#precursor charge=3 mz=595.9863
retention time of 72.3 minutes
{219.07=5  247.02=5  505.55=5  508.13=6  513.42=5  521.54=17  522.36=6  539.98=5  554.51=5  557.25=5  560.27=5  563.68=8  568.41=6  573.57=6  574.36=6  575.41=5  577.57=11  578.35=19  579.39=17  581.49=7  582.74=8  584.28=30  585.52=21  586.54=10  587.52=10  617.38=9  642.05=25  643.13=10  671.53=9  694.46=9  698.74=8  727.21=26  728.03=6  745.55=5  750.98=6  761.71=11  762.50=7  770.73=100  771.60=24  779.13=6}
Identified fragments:
  694.46 y6
  521.54 y9++ +PYS
  642.05 y11++ +LK
  727.21 y13++ +GL
  770.73 y14++ +S
  247.02 b2 +DM
  617.38 b6
  745.55 b7 +K
  582.74 b11++
  219.07 a2
Hits:
1. DMSGLLKPYSAYTLVK, almost certain
PTMs: none | Precursor mass error: -0.7 ppm | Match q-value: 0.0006 | Precursor neutral mass: 1784.937 Da | Order taken from the database: D1-M2, G4-L5, P8-S10, Y12-K16

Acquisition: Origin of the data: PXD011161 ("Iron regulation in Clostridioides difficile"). The sample analysed here came from Clostridioides difficile 050-P50-2011. Conditions of this sample: material: cells (cytoplasmic proteome); genotype: wild type; treatment: low iron; dose: 0.2 µM iron; time: exponential growth phase; medium: Clostridium difficile minimal medium (CDMM). Protein cleavage by trypsin. Peptides were fragmented with CID and the spectra were recorded on LTQ Orbitrap Elite. Fragment tolerance: 0.5 m/z.